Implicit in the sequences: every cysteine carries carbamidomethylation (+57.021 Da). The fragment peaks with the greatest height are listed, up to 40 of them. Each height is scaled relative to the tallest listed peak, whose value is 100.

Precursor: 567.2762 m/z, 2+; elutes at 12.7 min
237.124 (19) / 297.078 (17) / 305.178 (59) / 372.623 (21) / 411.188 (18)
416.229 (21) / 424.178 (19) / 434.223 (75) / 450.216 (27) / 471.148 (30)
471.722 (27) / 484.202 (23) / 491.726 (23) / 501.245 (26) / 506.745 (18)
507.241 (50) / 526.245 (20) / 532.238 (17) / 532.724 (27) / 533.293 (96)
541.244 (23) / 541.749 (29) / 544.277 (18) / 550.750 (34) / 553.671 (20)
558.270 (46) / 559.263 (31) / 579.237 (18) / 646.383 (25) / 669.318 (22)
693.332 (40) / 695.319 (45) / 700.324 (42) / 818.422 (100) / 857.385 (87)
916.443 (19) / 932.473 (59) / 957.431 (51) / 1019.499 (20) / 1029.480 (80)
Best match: NSNGDLVETGK [firm, 99%]
Modifications: none
Chemical formula: C45H76N14O20
Precursor mass error: +1.6 ppm
Matched intensity: 40%
Protein match: MORN repeat protein (Fjoh_0610, A5FMC4)
Location: 130-140
Species: Flavobacterium johnsoniae
Observed mass: 1132.538 Da
Specificity: one end was not made by the enzyme
Fragment assignments:
237.124 (19) = unassigned / 297.078 (17) = unassigned / 305.178 (59) = y3+ / 372.623 (21) = unassigned / 411.188 (18) = unassigned
416.229 (21) = unassigned / 424.178 (19) = unassigned / 434.223 (75) = y4+ / 450.216 (27) = unassigned / 471.148 (30) = b5-NH3+
471.722 (27) = unassigned / 484.202 (23) = unassigned / 491.726 (23) = unassigned / 501.245 (26) = y10-H2O++ / 506.745 (18) = unassigned
507.241 (50) = unassigned / 526.245 (20) = unassigned / 532.238 (17) = unassigned / 532.724 (27) = unassigned / 533.293 (96) = y5+
541.244 (23) = unassigned / 541.749 (29) = unassigned / 544.277 (18) = unassigned / 550.750 (34) = unassigned / 553.671 (20) = unassigned
558.270 (46) = precursor-H2O++ / 559.263 (31) = unassigned / 579.237 (18) = unassigned / 646.383 (25) = y6+ / 669.318 (22) = unassigned
693.332 (40) = unassigned / 695.319 (45) = unassigned / 700.324 (42) = b7+ / 818.422 (100) = y8+ / 857.385 (87) = unassigned
916.443 (19) = unassigned / 932.473 (59) = y9+ / 957.431 (51) = unassigned / 1019.499 (20) = y10+ / 1029.480 (80) = unassigned

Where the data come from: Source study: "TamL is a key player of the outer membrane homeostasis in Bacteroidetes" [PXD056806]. The sample analysed here came from Flavobacterium johnsoniae. The sample: medium: CYE medium. The digestion used trypsin. What were the spectra measured on? timsTOF Pro.